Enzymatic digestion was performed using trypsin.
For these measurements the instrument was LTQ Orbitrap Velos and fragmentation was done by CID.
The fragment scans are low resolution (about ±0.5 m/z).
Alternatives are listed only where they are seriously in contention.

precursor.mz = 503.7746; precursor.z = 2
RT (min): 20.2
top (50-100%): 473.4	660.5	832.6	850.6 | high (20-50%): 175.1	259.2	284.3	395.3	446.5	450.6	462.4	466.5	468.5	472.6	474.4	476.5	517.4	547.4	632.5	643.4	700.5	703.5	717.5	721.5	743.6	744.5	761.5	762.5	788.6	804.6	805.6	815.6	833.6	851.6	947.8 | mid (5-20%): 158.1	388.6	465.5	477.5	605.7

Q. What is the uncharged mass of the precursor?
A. Neutral mass = 2 × (m/z − 1.00728) = 1005.535 Da.

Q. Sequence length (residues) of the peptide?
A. The peptide is 8 residues long.

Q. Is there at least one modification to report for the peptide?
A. Yes, the peptide carries carbamidomethylation on E3.

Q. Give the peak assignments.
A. 175.1: y1, 259.2: y5²⁺, 462.4: a3, 473.4: b3-NH3, 474.4: b3-NH3 iso1, 517.4: y5, 547.4: b4, 643.4: b5-NH3, 660.5: b5, 703.5: y6, 743.6: b6-H2O, 744.5: b6-NH3, 761.5: b6, 762.5: b6 iso1, 815.6: b7-NH3, 832.6: b7, 833.6: b7 iso1, 850.6: y7, 851.6: y7 iso1

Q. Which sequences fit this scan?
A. {"RFE[+57.0215]GLTAR": "fairly high, 90%"}